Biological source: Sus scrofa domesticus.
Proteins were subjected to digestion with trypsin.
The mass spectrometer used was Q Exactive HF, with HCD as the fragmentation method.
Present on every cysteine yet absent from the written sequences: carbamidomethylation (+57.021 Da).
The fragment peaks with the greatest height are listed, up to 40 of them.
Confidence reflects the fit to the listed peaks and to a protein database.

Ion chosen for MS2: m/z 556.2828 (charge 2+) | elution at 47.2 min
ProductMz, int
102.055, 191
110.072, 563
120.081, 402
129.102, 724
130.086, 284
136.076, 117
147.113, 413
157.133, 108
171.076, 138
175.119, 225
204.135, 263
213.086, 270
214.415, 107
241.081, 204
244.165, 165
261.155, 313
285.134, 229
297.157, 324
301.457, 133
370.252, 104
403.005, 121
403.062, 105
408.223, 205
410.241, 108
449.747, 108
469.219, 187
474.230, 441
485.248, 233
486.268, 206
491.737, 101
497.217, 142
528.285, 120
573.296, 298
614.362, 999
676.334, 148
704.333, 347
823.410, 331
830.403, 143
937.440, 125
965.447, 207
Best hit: RTTDVMFGGK
Probability correct: 99%
Modified residues: none
Molecular formula: C47H78N14O15S
Theoretical neutral mass: 1110.5492 Da
Precursor mass error: +1.7 ppm
Share of listed intensity explained: 42%
Cleavages seen: 6 of 9
Measured neutral mass: 1110.551 Da
Fragment ions:
ion	m/z
y1	147.113
y2	204.135
y3	261.155
y4	408.223
b4	474.230
b5	573.296
b6	704.333
b9	965.447
y1-H2O	129.102
y1-NH3	130.086
y9-H2O	937.440
y9-H2O^2+	469.219
imm F	120.081